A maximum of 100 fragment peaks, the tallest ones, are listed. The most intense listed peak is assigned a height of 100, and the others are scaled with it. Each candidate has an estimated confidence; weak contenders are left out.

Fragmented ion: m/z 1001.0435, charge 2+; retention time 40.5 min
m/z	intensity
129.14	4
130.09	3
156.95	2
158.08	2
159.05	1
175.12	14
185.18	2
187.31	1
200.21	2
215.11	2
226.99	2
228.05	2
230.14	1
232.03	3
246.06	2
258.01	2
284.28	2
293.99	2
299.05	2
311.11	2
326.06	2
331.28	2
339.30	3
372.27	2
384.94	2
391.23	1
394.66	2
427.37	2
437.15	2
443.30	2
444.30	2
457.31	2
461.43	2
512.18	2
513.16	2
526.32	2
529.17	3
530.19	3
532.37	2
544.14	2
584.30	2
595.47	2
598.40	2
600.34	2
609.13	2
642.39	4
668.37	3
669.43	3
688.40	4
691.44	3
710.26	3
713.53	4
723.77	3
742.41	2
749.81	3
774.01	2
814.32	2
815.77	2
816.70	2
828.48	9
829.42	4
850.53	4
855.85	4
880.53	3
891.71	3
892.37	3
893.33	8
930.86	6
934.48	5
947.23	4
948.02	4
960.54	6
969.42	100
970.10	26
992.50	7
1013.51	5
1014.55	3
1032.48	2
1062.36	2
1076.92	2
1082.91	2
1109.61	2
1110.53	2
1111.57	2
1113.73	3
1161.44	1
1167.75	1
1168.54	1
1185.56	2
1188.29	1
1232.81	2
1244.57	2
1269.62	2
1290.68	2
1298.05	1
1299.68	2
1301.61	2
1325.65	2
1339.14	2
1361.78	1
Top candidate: VKAQEIM[+15.9949]TELEIAPTRR [90%]
Elemental formula: C85H149N25O28S
Error: -0.0 ppm
Bonds covered: 4 of 16
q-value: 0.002
Protein's organism: Mycolicibacterium smegmatis
Observed mass: 2000.072 Da
Assigned peaks: 175.12 = y1, 529.17 = y4, 713.53 = y6, 669.43 = b6, 200.21 = a2

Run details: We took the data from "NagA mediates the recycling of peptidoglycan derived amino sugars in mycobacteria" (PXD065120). Taxonomy: Mycolicibacterium smegmatis. Recorded for this sample: material: whole cells; medium: Middlebrook 7H9; time: mid-exponential phase (OD600 0.8); genotype: nagA deletion mutant. enzyme=trypsin. Measured on Orbitrap Fusion. MS2 resolution: low (0.5 m/z tolerance).